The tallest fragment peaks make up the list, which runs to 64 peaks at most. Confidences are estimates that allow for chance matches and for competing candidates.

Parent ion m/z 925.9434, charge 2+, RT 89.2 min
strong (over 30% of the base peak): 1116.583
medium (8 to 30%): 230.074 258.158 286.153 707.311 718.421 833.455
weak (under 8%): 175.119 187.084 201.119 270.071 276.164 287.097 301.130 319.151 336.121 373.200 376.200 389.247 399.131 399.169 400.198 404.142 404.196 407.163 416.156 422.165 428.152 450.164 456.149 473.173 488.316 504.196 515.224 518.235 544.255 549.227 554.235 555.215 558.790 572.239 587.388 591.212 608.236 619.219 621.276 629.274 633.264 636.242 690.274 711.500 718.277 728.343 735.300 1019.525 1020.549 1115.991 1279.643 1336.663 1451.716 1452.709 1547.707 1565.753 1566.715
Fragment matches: {"y1 +R": 175.119, "y2 +T": 276.164, "y3 +I": 389.247, "y4 +V": 488.316, "y5 +V": 587.388, "y6 +M": 718.421, "y7 +D": 833.455, "y8 +W": 1019.525, "y9 +P": 1116.583, "y9^2+": 558.790, "y10 +Y": 1279.643, "y11 +G": 1336.663, "y12 +D": 1451.716, "y13 +N": 1565.753, "b2 +VW": 286.153, "b3 +N": 400.198, "b4 +D": 515.224, "b5 +G": 572.239, "b6 +Y": 735.300, "y13-H2O": 1547.707, "b5-H2O": 554.235, "b5-NH3": 555.215, "b6-NH3": 718.277, "a2": 258.158, "a6": 707.311, "int. ND": 230.074, "int. NDG": 287.097, "int. WND": 416.156, "int. WNDG": 473.173, "int. PWDMV": 629.274, "int. PWDMVV": 728.343, "y12 isotope": 1452.709}
Top candidate: VWNDGYPWDMVVITR, 99%
Modified residues: none
Elemental formula: C86H123N21O23S
Share of listed intensity explained: 71%
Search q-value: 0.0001
Protein match: Flavin-containing monooxygenase 3 (Fmo3, Q9EQ76)
Location: 224-238
Organism: Rattus norvegicus
Order not fixed by the main ion series: V1-W2

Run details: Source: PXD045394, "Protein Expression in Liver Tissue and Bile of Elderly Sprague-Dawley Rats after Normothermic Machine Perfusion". The specimen is from Rattus norvegicus. Conditions of this sample: strain: Sprague-Dawley; material: liver tissue. The protease here was trypsin. Note that the instrument was impact II.